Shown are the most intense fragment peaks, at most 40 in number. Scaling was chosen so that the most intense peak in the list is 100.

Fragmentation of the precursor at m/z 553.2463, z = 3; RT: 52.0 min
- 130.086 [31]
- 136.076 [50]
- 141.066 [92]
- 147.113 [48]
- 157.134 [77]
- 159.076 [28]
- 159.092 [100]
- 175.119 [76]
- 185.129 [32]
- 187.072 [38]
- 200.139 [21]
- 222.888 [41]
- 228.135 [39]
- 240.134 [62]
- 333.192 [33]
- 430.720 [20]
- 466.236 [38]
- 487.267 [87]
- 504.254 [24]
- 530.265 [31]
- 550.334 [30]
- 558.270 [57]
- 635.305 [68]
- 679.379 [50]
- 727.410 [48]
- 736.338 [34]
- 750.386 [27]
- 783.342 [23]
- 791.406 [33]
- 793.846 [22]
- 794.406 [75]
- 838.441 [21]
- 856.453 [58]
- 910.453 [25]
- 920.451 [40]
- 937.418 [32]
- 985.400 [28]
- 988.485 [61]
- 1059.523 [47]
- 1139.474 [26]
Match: ADSDFRDNYSPGWK, probable, 90%
Chemical formula: C73H100N20O25
Precursor mass error: +0.1 ppm
Cleavages seen: 6 of 13
Protein: proline--tRNA ligase (KK1_010991, A0A151TXF6)
Location: 361-374
Measured neutral mass: 1656.717 Da
Order not fixed by the main ion series: S3-D4, F5-S10, P11-G12
What each peak is:
- 130.086 [31] "y1-17"
- 136.076 [50] "imm(Y)"
- 141.066 [92] "none"
- 147.113 [48] "y1"
- 157.134 [77] "none"
- 159.076 [28] "a2"
- 159.092 [100] "imm(W)"
- 175.119 [76] "none"
- 185.129 [32] "none"
- 187.072 [38] "b2"
- 200.139 [21] "none"
- 222.888 [41] "none"
- 228.135 [39] "none"
- 240.134 [62] "none"
- 333.192 [33] "y2"
- 430.720 [20] "none"
- 466.236 [38] "none"
- 487.267 [87] "y4"
- 504.254 [24] "none"
- 530.265 [31] "none"
- 550.334 [30] "none"
- 558.270 [57] "none"
- 635.305 [68] "y10^2+"
- 679.379 [50] "none"
- 727.410 [48] "none"
- 736.338 [34] "y12^2+"
- 750.386 [27] "none"
- 783.342 [23] "none"
- 791.406 [33] "none"
- 793.846 [22] "y13^2+"
- 794.406 [75] "none"
- 838.441 [21] "none"
- 856.453 [58] "none"
- 910.453 [25] "none"
- 920.451 [40] "none"
- 937.418 [32] "none"
- 985.400 [28] "none"
- 988.485 [61] "none"
- 1059.523 [47] "none"
- 1139.474 [26] "none"
Probably co-isolated: EKINLAGHDEYIVR (3+, m/z 552.96): y1 175.12, y4 550.33, y5 679.38, y6 794.41, y8 988.49, y9 1059.52

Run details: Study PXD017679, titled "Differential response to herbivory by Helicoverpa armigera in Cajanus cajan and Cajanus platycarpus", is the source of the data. The sample analysed here came from Cajanus cajan. Sample details: material: leaf. Digestion protease: trypsin. The measurements were made on Q Exactive HF.